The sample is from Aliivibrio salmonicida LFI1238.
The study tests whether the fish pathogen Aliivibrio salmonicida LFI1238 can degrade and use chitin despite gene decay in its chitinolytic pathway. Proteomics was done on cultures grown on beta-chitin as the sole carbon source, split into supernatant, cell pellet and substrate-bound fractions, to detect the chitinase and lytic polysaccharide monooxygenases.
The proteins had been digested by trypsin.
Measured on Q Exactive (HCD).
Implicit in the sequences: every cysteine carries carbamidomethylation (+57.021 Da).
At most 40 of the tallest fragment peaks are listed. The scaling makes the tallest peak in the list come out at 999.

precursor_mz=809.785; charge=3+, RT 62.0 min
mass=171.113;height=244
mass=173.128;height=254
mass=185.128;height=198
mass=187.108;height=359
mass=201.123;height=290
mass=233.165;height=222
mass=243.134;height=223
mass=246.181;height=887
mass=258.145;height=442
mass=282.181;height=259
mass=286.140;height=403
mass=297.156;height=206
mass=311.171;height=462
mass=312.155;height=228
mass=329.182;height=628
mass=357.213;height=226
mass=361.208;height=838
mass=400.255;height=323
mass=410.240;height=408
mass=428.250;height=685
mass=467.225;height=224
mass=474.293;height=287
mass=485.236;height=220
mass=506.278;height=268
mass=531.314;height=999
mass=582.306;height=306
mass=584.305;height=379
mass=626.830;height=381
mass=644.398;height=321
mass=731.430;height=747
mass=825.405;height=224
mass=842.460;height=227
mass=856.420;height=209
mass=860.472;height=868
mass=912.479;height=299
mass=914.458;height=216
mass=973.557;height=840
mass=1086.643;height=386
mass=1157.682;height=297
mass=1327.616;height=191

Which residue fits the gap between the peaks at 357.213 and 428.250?
The distance between the peaks is 71.037, which fits the residue mass of alanine (A), 71.037.

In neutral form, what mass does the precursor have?
2426.333 Da, where the mass equals 3 times (m/z − 1.00728).

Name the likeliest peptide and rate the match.
VSLGAPASGTAVTSAALLESLGIDVK
Estimated probability: 99%

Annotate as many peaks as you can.
internal-LG at 171.113, internal-SL-CO at 173.128, internal-AL at 185.128, b(2) at 187.108, internal-SL at 201.123, internal-LE at 243.134, y(2) at 246.181, internal-SLG at 258.145, b(3)-H2O at 282.181, internal-GID at 286.140, internal-GAPA at 297.156, internal-SLGA at 329.182, b(4) at 357.213, y(3) at 361.208, a(5) at 400.255, b(5)-H2O at 410.240, b(5) at 428.250, y(4) at 474.293, internal-PASGTA at 485.236, y(5) at 531.314, y(6) at 644.398, y(7) at 731.430, y(8)-H2O at 842.460, y(8) at 860.472, b(11) at 912.479, y(9) at 973.557, y(10) at 1086.643, y(11) at 1157.682

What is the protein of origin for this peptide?
Immunogenic protein (VSAL_I1229, B6EJP9), residues 134 to 159.

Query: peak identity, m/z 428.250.
That peak, m/z 428.250, is b(5): the first 5 residues (VSLGA), charge 1+.